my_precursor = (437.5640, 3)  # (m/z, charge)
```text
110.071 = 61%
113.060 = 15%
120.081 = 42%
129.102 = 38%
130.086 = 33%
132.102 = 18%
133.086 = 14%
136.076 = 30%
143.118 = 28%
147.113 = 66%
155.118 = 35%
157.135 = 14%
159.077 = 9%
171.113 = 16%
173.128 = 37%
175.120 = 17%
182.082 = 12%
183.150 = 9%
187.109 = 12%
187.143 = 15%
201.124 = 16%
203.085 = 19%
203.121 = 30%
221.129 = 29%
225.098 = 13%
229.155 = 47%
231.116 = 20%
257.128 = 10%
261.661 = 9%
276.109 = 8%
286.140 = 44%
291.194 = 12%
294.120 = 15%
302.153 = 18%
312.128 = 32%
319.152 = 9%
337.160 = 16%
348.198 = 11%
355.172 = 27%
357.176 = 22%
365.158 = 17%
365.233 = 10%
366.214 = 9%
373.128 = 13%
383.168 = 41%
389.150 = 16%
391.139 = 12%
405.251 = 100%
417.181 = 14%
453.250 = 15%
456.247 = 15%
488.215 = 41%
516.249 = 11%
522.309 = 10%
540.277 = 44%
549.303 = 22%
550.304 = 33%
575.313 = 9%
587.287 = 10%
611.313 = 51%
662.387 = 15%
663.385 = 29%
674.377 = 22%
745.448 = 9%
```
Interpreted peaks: 132.102 is y1 | 229.155 is y2 | 366.214 is y3 | 453.250 is y4 | 540.277 is y5 | 611.313 is y6 | 231.116 is b2 | 302.153 is b3 | 516.249 is b5 | 587.287 is b6 | 203.121 is a2 | 286.140 is int AVD | 294.120 is int SSH-H2O | 312.128 is int SSH | 357.176 is int AVDA | 383.168 is int ASSH | 417.181 is int MAVD | 110.071 is immonium H
Proposed peptide: VMAVDALASSHPL
Probability correct: 99%
PTMs: none
Calculated monoisotopic mass: 1309.6700 Da
Precursor mass error: +0.1 ppm
Share of listed intensity explained: 34%
Backbone bonds with an ion: 10 of 12
Source protein: Aminopeptidase N (ANPEP, P15144)
Location: 443-455
Precursor neutral mass: 1309.670 Da
Termini: one end was not made by the enzyme

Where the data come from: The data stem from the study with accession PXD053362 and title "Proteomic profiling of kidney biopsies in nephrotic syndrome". Organism(s): Homo sapiens. Kidney biopsies from children and adults with idiopathic nephrotic syndrome, classified as minimal change disease or focal segmental glomerulosclerosis across three age groups, were laser-microdissected into glomeruli and tubulointerstitium and analysed by label-free proteomics. The aim was to find proteomic patterns related to histological pattern and age. Sample conditions: material: laser-microdissected kidney biopsy tissue (FFPE); clinical group: idiopathic nephrotic syndrome. The protease here was trypsin. Fragmentation was carried out by HCD, with Orbitrap Exploris 480 as the instrument.